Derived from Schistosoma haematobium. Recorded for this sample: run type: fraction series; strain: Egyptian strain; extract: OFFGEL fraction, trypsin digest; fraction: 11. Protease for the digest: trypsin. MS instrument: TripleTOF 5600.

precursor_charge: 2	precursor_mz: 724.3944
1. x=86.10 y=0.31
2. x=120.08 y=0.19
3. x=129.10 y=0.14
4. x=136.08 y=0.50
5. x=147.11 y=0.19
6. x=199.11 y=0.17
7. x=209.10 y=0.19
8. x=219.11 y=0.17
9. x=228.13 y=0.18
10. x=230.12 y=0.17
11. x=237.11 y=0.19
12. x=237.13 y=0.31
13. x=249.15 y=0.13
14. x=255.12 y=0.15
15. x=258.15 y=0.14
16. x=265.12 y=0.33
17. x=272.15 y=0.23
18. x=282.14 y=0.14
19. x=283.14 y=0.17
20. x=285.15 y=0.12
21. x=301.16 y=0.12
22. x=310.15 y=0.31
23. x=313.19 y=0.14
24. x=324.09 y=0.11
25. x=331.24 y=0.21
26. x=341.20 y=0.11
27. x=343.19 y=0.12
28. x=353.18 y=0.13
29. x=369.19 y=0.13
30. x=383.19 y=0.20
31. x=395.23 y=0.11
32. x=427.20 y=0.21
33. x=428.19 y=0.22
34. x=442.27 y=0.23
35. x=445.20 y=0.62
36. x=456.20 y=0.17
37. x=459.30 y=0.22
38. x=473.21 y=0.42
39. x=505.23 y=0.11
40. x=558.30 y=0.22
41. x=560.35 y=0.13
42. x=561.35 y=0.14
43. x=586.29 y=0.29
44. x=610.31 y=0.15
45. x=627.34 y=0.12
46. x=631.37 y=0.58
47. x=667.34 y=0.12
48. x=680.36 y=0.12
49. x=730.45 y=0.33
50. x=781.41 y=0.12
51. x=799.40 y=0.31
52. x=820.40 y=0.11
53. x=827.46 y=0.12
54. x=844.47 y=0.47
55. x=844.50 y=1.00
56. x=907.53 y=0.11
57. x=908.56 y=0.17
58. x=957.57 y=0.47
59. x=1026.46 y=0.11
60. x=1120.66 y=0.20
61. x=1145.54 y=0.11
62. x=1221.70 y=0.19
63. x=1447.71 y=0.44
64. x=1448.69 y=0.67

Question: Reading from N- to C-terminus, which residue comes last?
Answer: Lysine, i.e. K.

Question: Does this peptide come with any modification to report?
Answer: No, nothing to report.

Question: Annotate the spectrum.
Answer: 147.11 y1, 331.24 y3, 459.30 y4, 560.35 y5, 631.37 y6, 730.45 y7, 844.50 y8, 957.57 y9, 1120.66 y10, 1221.70 y11, 129.10 y1-18, 442.27 y4-17, 827.46 y8-17, 310.15 b3-18, 473.21 b4-18, 586.29 b5-18, 799.40 b7-18, 199.11 a2, 285.15 internal NVA, 86.10 imm L/I, 136.08 imm Y

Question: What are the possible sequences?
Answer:
1. EPTYINVATQLAK, 0.99